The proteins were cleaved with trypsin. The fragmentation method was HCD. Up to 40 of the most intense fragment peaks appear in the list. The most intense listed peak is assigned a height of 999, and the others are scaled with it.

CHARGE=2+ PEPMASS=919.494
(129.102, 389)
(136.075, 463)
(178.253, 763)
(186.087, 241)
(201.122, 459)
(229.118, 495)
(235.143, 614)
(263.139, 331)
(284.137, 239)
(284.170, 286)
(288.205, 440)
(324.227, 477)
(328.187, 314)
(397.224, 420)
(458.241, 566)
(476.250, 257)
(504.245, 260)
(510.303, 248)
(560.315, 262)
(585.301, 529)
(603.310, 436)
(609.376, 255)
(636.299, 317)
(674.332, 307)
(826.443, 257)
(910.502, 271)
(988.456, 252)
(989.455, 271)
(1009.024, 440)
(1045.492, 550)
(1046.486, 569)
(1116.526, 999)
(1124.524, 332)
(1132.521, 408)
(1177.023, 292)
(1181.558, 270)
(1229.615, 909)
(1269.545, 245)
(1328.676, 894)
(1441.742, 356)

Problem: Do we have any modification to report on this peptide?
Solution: No, there is none to report.

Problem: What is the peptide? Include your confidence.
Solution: {"WPLLVIAGSSSQSDIHK": "secure, 99%"}

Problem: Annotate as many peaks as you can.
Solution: y1-H2O (129.102); b2 (284.137); y2 (284.170); internal PLL (324.227); b3 (397.224); b4 (510.303); b5 (609.376); y16^2 (826.443); p-H2O^2 (910.502); y9 (988.456); y9 iso1 (989.455); y10 (1045.492); y11 (1116.526); y12 (1229.615); y13 (1328.676); b14 (1441.742)

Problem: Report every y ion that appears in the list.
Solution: y2, y9, y10, y11, y12, y13 and y16.

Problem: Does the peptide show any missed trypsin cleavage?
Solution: No site was missed.